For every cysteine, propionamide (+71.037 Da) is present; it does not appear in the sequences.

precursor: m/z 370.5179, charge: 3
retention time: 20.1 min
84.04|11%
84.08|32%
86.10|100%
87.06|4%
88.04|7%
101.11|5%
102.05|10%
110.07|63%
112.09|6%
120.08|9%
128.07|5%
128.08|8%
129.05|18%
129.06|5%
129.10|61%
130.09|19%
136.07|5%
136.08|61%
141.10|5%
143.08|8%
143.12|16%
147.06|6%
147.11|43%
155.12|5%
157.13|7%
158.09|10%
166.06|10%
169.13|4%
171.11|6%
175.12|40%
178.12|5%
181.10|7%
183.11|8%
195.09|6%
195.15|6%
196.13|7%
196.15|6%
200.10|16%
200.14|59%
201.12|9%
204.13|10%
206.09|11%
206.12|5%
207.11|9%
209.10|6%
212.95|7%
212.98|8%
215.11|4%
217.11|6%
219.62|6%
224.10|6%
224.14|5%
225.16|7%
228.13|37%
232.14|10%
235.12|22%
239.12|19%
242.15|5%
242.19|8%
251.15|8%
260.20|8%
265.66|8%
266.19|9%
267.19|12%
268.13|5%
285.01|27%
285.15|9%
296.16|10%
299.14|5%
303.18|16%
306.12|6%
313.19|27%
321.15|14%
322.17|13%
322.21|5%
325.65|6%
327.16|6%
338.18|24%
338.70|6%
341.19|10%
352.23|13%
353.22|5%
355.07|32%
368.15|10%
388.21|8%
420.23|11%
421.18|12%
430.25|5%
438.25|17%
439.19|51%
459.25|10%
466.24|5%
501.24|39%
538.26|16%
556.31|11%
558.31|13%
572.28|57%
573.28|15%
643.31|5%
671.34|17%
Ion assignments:
Imm-E-H2O 84.04
Imm-E 102.05
Imm-H 110.07
Imm-R-NH3 112.09
Imm-Y 136.08
y1-NH3 158.09
y1 175.12
b2 239.12
internal AVA 242.15
y2-NH3 321.15
y2 338.18
b3 368.15
b4-H2O 421.18
b4 439.19
y3 501.24
b5 538.26
y4 572.28
y5 671.34
Top candidate: HTEAVAYYR
Confidence: confident
Organism: Bos taurus
Neutral mass: 1108.532 Da
Stretches of unproven order: H1-T2

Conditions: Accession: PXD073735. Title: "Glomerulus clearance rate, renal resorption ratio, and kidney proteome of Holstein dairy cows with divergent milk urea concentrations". The specimen is from Bos taurus. Conditions of this sample: strain: German Holstein; material: kidney cortex and medulla; medium: total mixed ration, 15% crude protein. Digestion protease: trypsin. Data acquired on Q Exactive HF.